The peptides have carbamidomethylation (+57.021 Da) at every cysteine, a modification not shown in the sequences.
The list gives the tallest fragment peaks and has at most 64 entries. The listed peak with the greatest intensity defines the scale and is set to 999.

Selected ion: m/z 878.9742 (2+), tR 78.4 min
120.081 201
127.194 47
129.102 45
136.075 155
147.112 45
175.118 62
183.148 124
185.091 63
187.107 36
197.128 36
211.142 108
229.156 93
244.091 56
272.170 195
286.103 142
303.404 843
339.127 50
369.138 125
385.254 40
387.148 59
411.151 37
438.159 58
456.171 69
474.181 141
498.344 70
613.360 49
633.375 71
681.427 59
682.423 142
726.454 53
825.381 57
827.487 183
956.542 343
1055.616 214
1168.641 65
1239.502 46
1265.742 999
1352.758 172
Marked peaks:
y1 175.118
y2 272.170
y3 385.254
y4 498.344
y5 613.360
y6 726.454
y7 827.487
y8 956.542
y9 1055.616
y11 1265.742
y11^2 633.375
y12 1352.758
b3-18 286.103
b4-18 387.148
b5-18 474.181
internal PL-28 183.148
internal SP 185.091
internal PL 211.142
Leading candidate: DSTTSPLVETLDLLPR
ID confidence: 99%
Lower-ranked matches: none found
Elemental formula: C76H129N19O28; Calculated monoisotopic mass: 1755.9254 Da; Mass error: +4.8 ppm; Share of listed intensity explained: 58%; Cleavages seen: 11 of 15; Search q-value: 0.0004

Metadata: Proteins were digested with trypsin. Fragmentation technique: HCD.